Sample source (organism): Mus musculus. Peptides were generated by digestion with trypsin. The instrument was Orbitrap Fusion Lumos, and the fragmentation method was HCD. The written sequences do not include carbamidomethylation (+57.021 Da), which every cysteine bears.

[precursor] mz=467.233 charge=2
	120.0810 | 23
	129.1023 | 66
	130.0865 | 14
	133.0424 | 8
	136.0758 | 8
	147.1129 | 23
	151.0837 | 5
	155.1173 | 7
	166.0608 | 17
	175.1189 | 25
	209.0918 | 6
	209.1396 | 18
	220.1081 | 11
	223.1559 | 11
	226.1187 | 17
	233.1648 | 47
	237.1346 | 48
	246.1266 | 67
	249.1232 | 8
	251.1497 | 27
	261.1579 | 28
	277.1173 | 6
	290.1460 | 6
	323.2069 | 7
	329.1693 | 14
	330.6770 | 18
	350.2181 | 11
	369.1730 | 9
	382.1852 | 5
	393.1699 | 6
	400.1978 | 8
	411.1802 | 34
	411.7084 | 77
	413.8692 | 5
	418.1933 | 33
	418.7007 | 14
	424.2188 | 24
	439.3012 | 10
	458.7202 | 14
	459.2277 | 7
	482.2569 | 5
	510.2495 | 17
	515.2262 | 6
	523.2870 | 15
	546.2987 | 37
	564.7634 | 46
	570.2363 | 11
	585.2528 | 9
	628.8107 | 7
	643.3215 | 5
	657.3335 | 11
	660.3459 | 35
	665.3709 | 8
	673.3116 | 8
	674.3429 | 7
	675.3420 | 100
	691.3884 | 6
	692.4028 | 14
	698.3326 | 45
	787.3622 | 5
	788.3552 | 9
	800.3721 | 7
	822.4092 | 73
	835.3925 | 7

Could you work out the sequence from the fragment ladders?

From precursor m/z 467.233 and charge 2+, the neutral mass comes to 932.451 Da.

With water plus a proton (19.018) as the starting point, the y ladder from the C-terminus reads:
y1 147.1129: +128.0951 = K
y2 261.1579: +114.0450 = N
y3 424.2188: +163.0609 = Y
y4 523.2870: +99.0682 = V
y5 660.3459: +137.0589 = H
Difference between MH+ and the last y ion: 273.11 = a gap that could be C(+57.02) + L/I, or S + W

Start at 1.007 (a proton) and follow the b series from the N-terminus:
b ion 411.1802: +410.1729 = an open gap
b ion 510.2495: +99.0693 = V
b ion 673.3116: +163.0621 = Y
b ion 787.3622: +114.0506 = N
Taking water and the last b ion from MH+ leaves 128.09 = K

What the steps support is [gap 273.11]HVYNK; they leave the rest open.

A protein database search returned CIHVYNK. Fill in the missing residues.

273.11 = C(cam)I (calculated 273.115)
Its calculated mass is 932.454 Da, and the precursor gives 932.451.

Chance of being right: 99%
Peak labels: 147.11 y1+, 261.16 y2+, 424.22 y3+, 523.29 y4+, 660.35 y5+, 330.68 y5++, 411.18 b3+, 510.25 b4+, 673.31 b5+, 787.36 b6+, 129.10 y1-H2O+, 130.09 y1-NH3+, 643.32 y5-NH3+, 393.17 b3-H2O+, 133.04 a1+, 246.13 a2+, 482.26 a4+, 458.72 precursor-NH3++, 350.22 int. IHV, 400.20 int. HVY, 136.08 immonium Y